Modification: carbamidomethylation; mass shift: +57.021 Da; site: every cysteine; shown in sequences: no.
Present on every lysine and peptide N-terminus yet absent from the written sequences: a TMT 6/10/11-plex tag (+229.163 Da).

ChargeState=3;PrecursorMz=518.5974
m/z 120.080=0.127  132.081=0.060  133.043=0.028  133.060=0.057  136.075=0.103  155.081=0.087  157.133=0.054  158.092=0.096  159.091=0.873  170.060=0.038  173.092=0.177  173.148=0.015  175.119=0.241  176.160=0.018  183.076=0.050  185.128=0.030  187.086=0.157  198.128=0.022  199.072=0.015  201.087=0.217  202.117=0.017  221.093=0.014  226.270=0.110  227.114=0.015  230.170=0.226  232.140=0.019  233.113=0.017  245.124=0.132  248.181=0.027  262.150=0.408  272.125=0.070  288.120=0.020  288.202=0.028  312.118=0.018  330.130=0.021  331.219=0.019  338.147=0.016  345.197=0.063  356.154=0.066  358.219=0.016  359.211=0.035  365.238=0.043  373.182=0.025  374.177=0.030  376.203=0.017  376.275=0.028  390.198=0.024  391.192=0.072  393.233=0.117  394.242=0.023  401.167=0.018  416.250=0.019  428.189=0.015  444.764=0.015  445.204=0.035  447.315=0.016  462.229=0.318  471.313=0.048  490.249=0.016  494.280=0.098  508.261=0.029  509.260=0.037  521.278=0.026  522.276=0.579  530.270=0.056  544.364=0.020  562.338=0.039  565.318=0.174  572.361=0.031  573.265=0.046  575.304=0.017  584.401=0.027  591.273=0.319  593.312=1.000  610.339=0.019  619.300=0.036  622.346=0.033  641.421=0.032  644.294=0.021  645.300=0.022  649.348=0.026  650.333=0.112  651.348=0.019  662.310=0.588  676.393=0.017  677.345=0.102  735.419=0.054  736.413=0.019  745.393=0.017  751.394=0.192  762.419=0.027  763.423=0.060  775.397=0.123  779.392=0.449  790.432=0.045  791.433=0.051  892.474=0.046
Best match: YEAWLAEAESR
Est. probability: 99%
Not ruled out: nothing close
Mods: only the fixed ones
Formula: C67[13C]4H105N16[15N]O22
Calculated monoisotopic mass: 1552.7725 Da
Precursor mass error: -1.3 ppm
Cleavages seen: 10 of 10
Protein match: Cdc42-interacting protein 4 (TRIP10, Q15642)
Identified fragments: 136.08 imm. Y | 157.13 int LA-CO | 158.09 y1-NH3+ | 159.09 imm. W | 173.09 int EA-CO | 175.12 y1+ | 183.08 int EA-H2O | 185.13 int LA | 201.09 int EA | 230.17 tag ion | 245.12 y2-NH3+ | 262.15 y2+ | 272.13 int AEA | 288.12 int AES | 312.12 int EAE-H2O | 330.13 int EAE | 365.24 a1+ | 373.18 y3-H2O+ | 391.19 y3+ | 393.23 b1+ | 401.17 int AEAE | 445.20 y4-NH3+ | 462.23 y4+ | 494.28 a2+ | 522.28 b2+ | 565.32 a3+ | 573.27 y5-H2O+ | 575.30 b3-H2O+ | 591.27 y5+ | 593.31 b3+ | 644.29 y6-H2O+ | 662.31 y6+ | 751.39 a4+ | 775.40 y7+ | 779.39 b4+ | 892.47 b5+

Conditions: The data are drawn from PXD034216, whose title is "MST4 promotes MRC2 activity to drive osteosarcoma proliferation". Sample organism: Homo sapiens. Cleavage enzyme: trypsin. Fragment spectra were generated by HCD and measured on Orbitrap Fusion.